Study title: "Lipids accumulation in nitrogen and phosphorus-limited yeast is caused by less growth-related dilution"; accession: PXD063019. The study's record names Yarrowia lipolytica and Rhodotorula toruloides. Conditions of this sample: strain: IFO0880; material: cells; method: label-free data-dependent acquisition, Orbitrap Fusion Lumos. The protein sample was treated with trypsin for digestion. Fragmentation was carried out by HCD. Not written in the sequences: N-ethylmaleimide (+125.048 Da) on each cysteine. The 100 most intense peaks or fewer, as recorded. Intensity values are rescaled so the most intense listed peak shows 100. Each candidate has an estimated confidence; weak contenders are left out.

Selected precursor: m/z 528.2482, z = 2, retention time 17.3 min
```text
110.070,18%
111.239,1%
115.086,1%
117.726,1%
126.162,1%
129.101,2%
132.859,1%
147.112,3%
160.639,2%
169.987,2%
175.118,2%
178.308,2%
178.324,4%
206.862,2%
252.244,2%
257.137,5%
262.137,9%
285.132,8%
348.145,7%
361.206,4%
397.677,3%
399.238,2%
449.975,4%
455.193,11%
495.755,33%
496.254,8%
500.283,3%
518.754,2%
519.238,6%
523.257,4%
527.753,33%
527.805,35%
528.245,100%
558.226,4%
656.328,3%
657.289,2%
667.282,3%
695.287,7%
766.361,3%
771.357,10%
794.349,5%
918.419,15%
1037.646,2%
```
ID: HFDSAHVDK
Conf.: very high
Molecular formula: C46H66N14O15; Precursor error: -1.3 ppm; Intensity explained: 59%; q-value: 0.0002; Precursor neutral mass: 1054.482 Da; Cleavage: one end was not made by the enzyme
Explained peaks: 110.070 immonium H, 129.101 y1-H2O+, 147.112 y1+, 257.137 a2+, 262.137 y2+, 285.132 b2+, 348.145 b6++, 361.206 y3+, 397.677 b7++, 455.193 b8++, 519.238 prec-H2O++, 528.245 prec++, 558.226 b5+, 656.328 y6+, 695.287 b6+, 766.361 a7+, 771.357 y7+, 794.349 b7+, 918.419 y8+